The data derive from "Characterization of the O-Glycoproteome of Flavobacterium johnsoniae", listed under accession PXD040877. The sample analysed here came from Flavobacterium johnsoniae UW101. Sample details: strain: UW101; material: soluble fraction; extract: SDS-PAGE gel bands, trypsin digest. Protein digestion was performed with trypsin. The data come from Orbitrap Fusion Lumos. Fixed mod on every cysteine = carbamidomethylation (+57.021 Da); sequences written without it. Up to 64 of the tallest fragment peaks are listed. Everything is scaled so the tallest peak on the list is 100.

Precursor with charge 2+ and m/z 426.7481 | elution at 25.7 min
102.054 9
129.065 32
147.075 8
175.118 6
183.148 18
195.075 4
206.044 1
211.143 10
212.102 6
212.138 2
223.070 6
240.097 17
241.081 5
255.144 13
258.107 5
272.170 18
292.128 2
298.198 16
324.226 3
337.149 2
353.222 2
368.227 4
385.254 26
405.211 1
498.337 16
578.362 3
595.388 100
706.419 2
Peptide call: EQPILPR
Chance of being right: 99%
Theoretical neutral mass: 851.4865 Da
Error: -5.7 ppm
Cleavages seen: 5 of 6
Protein's organism: Flavobacterium johnsoniae
Precursor neutral mass: 851.482 Da
Stretches of unproven order: E1-Q2
Identified fragments:
y1 175.12
y2 272.17
y3 385.25
y4 498.34
y5 595.39
y5 2+ 298.20
b2 258.11
y2-NH3 255.14
y3-NH3 368.23
y5-NH3 578.36
y6-NH3 706.42
b2-H2O 240.10
b2-NH3 241.08
b3-H2O 337.15
a1 102.05
internal-PI-CO 183.15
internal-PI 211.14
internal-PIL 324.23